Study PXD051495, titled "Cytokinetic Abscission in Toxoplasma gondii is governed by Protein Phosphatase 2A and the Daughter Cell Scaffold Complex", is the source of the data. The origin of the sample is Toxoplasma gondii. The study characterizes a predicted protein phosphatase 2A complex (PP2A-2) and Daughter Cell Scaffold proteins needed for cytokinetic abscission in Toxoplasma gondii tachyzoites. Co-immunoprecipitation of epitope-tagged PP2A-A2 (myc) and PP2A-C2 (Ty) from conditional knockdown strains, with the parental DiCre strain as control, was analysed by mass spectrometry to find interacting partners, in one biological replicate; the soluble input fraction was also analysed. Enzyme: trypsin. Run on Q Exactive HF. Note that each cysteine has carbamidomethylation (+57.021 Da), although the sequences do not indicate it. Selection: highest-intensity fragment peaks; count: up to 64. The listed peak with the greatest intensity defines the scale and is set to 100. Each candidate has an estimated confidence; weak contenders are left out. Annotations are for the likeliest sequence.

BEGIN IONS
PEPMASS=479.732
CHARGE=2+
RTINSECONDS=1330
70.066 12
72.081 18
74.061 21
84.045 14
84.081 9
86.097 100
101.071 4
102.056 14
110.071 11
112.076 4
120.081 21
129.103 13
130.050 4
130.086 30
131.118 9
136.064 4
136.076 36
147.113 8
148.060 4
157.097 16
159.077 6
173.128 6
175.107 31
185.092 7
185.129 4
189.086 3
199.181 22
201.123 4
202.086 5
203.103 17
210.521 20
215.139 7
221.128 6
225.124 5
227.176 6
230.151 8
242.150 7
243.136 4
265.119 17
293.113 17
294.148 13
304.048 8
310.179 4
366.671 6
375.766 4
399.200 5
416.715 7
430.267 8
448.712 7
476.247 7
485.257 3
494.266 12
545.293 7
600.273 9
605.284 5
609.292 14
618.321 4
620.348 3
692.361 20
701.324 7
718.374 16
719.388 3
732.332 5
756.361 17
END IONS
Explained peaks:
147.113	y1+
294.148	y2+
494.266	y4+
609.292	y5+
756.361	y6+
203.103	b2+
129.103	y1-H2O+
130.086	y1-NH3+
230.151	y2-CH4SO+
430.267	y4-CH4SO+
545.293	y5-CH4SO+
692.361	y6-CH4SO+
185.092	b2-H2O+
74.061	a1+
175.107	a2+
84.081	imm. K-NH3
86.097	imm. L/I
120.081	imm. F
Likeliest peptide: TTFDSIM[+15.9949]K, probability 99%
Modifications: oxidation on M7 | Chemical formula: C41H67N9O15S | Calculated mass: 957.4477 Da | Intensity explained: 47% | Bonds covered: 5 of 7 | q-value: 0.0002 | Source protein: Actin (ACT1, P53476) | Residues: 278-285 | Protein's organism: Toxoplasma gondii | Stretches of unproven order: S5-I6